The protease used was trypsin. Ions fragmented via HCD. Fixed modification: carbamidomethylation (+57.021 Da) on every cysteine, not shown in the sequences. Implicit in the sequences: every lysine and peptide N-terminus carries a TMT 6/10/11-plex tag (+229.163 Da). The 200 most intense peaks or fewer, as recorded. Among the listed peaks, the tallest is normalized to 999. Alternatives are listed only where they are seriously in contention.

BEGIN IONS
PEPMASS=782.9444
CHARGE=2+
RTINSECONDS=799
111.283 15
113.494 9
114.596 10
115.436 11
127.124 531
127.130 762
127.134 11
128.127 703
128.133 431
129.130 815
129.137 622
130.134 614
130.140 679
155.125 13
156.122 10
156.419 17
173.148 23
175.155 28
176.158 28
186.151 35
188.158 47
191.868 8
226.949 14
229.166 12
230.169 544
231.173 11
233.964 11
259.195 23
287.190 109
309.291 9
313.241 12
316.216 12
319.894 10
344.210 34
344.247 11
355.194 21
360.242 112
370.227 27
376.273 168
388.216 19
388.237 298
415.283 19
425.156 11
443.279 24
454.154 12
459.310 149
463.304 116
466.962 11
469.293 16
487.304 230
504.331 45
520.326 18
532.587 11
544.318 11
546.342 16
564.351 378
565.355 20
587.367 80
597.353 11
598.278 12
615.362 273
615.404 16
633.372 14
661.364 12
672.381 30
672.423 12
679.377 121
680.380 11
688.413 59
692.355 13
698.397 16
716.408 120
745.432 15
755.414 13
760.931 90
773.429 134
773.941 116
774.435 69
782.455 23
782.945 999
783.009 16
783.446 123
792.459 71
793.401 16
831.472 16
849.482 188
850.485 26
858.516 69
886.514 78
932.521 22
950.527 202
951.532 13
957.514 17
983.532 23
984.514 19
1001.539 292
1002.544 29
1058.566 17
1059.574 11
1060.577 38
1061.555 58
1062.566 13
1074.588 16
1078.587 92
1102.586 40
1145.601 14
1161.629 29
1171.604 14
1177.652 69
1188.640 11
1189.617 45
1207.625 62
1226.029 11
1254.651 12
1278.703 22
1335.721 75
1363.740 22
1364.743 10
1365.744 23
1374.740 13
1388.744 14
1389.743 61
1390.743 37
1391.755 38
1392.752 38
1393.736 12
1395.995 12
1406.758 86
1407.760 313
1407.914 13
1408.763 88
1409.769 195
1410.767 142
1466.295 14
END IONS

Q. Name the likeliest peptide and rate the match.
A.
1. GTVQTGLDTSK (99%)

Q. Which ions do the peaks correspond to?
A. reporter (127.124), reporter (127.130), reporter (127.134), reporter (128.127), reporter (128.133), reporter (129.130), reporter (129.137), reporter (130.134), reporter (130.140), tag ion (230.169), tag ion 13C (231.173), a1 (259.195), b1 (287.190), a2 (360.242), b2-H2O (370.227), y1 (376.273), y5-NH3++ (388.216), b2 (388.237), a3 (459.310), y2 (463.304), b3-H2O (469.293), b3 (487.304), y3-H2O (546.342), y3 (564.351), y3 13C (565.355), a4 (587.367), b4-H2O (597.353), b4 (615.362), y4-H2O (661.364), y4 (679.377), y4 13C (680.380), a5 (688.413), b5-H2O (698.397), b5 (716.408), a6 (745.432), b6-H2O (755.414), b6 (773.429), prec-H2O++ (773.941), prec-H2O++ 13C (774.435), prec++ (782.945), prec++ 13C (783.446), y5 (792.459), y6-H2O (831.472), y6 (849.482), y6 13C (850.485), a7 (858.516), b7 (886.514), y7-H2O (932.521), y7 (950.527), y7 13C (951.532), b8-H2O (983.532), b8-NH3 (984.514), b8 (1001.539), b8 13C (1002.544), y8-H2O (1060.577), y8-NH3 (1061.555), y8-NH3 13C (1062.566), a9 (1074.588), y8 (1078.587), b9 (1102.586), a10 (1161.629), b10-H2O (1171.604), y9 (1177.652), b10 (1189.617), y10 (1278.703)

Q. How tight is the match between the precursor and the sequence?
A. The calculated m/z comes out at 782.9510, for an error of -8.4 ppm.

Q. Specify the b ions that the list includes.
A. b1, b2, b3, b4, b5, b6, b7, b8, b9 and b10.